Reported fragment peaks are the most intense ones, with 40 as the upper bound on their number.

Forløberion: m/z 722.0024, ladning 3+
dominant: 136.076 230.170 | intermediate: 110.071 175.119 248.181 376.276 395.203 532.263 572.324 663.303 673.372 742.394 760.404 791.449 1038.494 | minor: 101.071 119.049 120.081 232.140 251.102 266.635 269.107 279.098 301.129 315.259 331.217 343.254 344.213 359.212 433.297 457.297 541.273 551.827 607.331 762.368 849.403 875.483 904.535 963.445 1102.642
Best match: [+229.1629]-NLDTSYDYNSVMHYGR (confidence 99%)
Explained intensity: 71%
Cleavages seen: 14 of 15
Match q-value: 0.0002
From protein: Metalloendopeptidase (LOC100699707, A0A669CGE3)
Position in protein: 194-209
Species: Oreochromis niloticus
Neutral mass: 2162.985 Da
Explained peaks: [(136.076, "Imm-Y"), (230.170, "cleaved tag"), (110.071, "Imm-H"), (572.324, "b3"), (1038.494, "b7"), (663.303, "y5"), (760.404, "b5"), (532.263, "y4"), (395.203, "y3"), (175.119, "y1"), (673.372, "b4"), (742.394, "b5-H2O"), (344.213, "b1"), (251.102, "internal-SY"), (849.403, "y7"), (457.297, "b2"), (963.445, "y8"), (762.368, "y6"), (279.098, "internal-YD"), (269.107, "internal-MH"), (232.140, "y2"), (301.129, "internal-HY"), (266.635, "y4(2+)")]

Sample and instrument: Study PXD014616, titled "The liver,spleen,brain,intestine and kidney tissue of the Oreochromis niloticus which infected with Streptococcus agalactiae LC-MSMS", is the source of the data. The sample was prepared from Oreochromis niloticus niloticus. Sample details: fraction: 10. Digestion of the proteins employed trypsin. Setup: Q Exactive, HCD.